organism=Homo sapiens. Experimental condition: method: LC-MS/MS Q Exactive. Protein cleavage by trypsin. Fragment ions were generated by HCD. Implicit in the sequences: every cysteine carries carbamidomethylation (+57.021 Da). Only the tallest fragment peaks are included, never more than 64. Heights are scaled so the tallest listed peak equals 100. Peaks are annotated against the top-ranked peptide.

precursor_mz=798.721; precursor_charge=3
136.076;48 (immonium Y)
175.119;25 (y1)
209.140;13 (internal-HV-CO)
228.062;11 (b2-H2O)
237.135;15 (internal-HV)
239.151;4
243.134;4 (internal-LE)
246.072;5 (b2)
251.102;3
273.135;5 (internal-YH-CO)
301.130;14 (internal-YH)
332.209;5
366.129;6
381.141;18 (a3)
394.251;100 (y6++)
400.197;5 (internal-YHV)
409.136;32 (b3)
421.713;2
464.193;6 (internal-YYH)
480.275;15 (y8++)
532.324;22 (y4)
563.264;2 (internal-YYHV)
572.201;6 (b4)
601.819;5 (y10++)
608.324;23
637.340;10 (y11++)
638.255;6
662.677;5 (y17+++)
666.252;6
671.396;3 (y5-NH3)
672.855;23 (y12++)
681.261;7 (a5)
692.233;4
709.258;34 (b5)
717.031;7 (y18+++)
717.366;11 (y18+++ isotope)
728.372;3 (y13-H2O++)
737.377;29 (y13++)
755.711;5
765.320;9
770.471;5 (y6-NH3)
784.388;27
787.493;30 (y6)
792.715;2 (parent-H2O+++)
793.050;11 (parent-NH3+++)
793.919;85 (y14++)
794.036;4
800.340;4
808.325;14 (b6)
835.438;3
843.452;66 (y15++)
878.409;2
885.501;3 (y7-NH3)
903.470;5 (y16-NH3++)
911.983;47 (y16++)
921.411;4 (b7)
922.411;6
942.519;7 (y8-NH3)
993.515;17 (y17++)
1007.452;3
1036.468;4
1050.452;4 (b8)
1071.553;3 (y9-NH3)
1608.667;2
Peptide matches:
1. [+43.0058]-SDYYHVLEAANEGDVRPFIR, probability 99%
Formula: C106H156N30O34; Calculated monoisotopic mass: 2393.1400 Da; Bonds covered: 13 of 19; From protein: Protein adenylyltransferase FICD (FICD, Q9BVA6); Location: 397-416; Neutral mass: 2393.141 Da; Order not shown by the fragments: S1-D2, N11-E12, G13-D14, V15-R16, P17-I19